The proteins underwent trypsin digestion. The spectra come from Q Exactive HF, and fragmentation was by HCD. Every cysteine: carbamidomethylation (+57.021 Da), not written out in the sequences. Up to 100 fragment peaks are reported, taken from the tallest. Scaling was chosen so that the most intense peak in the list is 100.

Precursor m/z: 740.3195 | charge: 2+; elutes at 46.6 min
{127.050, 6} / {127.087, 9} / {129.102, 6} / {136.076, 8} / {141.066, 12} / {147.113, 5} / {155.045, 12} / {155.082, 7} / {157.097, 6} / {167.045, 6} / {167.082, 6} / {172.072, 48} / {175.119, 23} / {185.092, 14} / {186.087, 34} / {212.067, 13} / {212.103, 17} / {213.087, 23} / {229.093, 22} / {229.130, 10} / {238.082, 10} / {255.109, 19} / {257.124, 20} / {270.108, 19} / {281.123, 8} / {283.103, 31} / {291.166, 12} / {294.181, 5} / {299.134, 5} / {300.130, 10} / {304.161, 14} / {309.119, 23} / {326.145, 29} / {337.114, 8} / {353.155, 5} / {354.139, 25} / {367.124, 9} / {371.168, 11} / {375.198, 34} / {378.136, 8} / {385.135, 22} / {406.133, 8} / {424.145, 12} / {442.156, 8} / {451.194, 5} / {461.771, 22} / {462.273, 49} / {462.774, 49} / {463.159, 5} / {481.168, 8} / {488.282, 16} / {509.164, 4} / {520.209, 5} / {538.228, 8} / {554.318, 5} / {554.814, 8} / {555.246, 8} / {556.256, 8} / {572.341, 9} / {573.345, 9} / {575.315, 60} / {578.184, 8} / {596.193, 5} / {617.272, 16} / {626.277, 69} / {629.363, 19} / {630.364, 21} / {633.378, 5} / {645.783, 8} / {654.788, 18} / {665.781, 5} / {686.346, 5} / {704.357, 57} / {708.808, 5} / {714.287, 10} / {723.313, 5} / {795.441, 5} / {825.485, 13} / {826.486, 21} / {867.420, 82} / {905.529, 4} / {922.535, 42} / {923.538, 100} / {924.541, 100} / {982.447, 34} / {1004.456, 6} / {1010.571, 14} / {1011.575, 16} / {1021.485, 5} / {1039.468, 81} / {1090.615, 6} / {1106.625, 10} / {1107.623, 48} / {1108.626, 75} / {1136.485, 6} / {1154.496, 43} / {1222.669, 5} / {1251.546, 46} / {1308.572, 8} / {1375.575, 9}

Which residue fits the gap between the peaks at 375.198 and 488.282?
That is a gap of 113.084, so it matches leucine or isoleucine (L/I) (residue mass 113.084).

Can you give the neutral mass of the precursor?
Multiplying (m/z − 1.00728) by 2 gives a neutral mass of 1478.624 Da.

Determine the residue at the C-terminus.
The residue is arginine (R).

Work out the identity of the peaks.
175.12 is y1; 304.16 is y2; 375.20 is y3; 488.28 is y4; 575.32 is y5; 704.36 is y6; 867.42 is y7; 982.45 is y8; 1039.47 is y9; 1154.50 is y10; 1251.55 is y11; 626.28 is y11++; 1308.57 is y12; 654.79 is y12++; 172.07 is b2; 229.09 is b3; 326.15 is b4; 686.35 is y6-H2O; 1136.49 is y10-H2O; 617.27 is y11-H2O++; 645.78 is y12-H2O++; 155.05 is b2-NH3; 212.07 is b3-NH3; 309.12 is b4-NH3; 424.15 is b5-NH3; 481.17 is b6-NH3; 596.19 is b7-NH3; 127.09 is int(GP-CO); 155.08 is int(GP); 185.09 is int(PD-CO); 212.10 is int(GGP); 213.09 is int(PD); 270.11 is int(GPD); 385.14 is int(PDGD); 136.08 is imm. Y

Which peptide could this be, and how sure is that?
NGGPDGDYESLAER
How sure: confident

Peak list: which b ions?
b2, b3 and b4.

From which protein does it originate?
Uncharacterized protein (PBR_1712, D8DV96), residues 21 to 34.

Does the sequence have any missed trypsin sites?
Zero.

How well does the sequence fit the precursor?
We calculate m/z 740.3210, so the error is -2.0 ppm.